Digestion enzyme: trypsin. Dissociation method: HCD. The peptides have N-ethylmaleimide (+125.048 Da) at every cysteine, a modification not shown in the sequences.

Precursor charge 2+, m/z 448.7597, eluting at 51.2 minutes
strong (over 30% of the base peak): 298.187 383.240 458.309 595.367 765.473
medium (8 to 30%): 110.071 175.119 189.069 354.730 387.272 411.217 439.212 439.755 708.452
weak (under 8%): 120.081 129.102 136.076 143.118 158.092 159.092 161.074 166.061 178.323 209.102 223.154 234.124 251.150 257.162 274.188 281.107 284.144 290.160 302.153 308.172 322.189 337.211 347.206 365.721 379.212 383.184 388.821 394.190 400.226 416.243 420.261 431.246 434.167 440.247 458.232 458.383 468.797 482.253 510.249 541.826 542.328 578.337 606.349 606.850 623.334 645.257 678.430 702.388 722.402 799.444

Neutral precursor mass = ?
The m/z less the proton mass (1.00728), all multiplied by 2, is 895.505 Da.

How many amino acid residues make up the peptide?
It contains 8 residues.

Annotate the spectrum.
175.119 (y1), 274.188 (y2), 387.272 (y3), 458.309 (y4), 595.367 (y5), 298.187 (y5++), 708.452 (y6), 354.730 (y6++), 765.473 (y7), 383.240 (y7++), 189.069 (b2), 302.153 (b3), 439.212 (b4), 510.249 (b5), 623.334 (b6), 722.402 (b7), 158.092 (y1-NH3), 257.162 (y2-NH3), 578.337 (y5-NH3), 284.144 (b3-H2O), 161.074 (a2), 411.217 (a4), 482.253 (a5), 439.755 (p-H2O++), 440.247 (p-NH3++), 209.102 (HA internal), 223.154 (LH-CO internal), 251.150 (LH internal), 308.172 (GLH internal), 322.189 (LHA internal), 379.212 (GLHA internal), 110.071 (imm H)

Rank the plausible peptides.
* MGLHALVR [99%]

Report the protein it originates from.
BY PROTMAP: gi|472587693|gb|EMS25189.1| DNA polymerase phi subunit [Rhodosporidium toruloides NP11] gi|647398750|emb|CDR42965.1| RHTO0S07e05952g1_1 [Rhodosporidium toruloides] (FGENESH: predicted gene_7.177, A0A0K3CL55, Rhodotorula toruloides), residues 125 to 132 (other genes whose proteins hold it: 1).